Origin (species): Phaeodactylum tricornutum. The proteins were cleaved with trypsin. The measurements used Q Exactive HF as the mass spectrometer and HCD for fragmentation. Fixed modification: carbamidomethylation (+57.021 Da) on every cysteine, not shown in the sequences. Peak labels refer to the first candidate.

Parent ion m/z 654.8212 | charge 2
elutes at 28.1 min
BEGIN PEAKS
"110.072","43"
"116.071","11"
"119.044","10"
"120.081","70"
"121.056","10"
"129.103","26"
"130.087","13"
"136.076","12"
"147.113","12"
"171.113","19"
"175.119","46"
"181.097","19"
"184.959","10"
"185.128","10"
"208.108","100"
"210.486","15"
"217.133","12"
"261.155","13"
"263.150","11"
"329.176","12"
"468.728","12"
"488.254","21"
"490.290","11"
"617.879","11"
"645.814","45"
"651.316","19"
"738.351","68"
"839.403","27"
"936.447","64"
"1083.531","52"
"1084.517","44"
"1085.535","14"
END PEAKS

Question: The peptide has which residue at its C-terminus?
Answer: That is arginine (R).

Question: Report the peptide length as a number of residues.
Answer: Peptide length = 11 residues.

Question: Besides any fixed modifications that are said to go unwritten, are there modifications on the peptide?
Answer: No modification to report.

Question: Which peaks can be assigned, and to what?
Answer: 175.119 y1 +R | 488.254 y4 +GQQ | 651.316 y5 +Y | 738.351 y6 +S | 839.403 y7 +T | 936.447 y8 +P | 468.728 y8^2+ | 1083.531 y9 +F | 208.108 b2-18 | 645.814 parent-18^2+ | 120.081 F immonium | 136.076 Y immonium

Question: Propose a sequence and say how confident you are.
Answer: QPFPTSYGQQR
Certainty: 99%

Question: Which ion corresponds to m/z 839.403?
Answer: You are looking at y7 at m/z 839.403, which corresponds to the last 7 residues (TSYGQQR), charge 1+.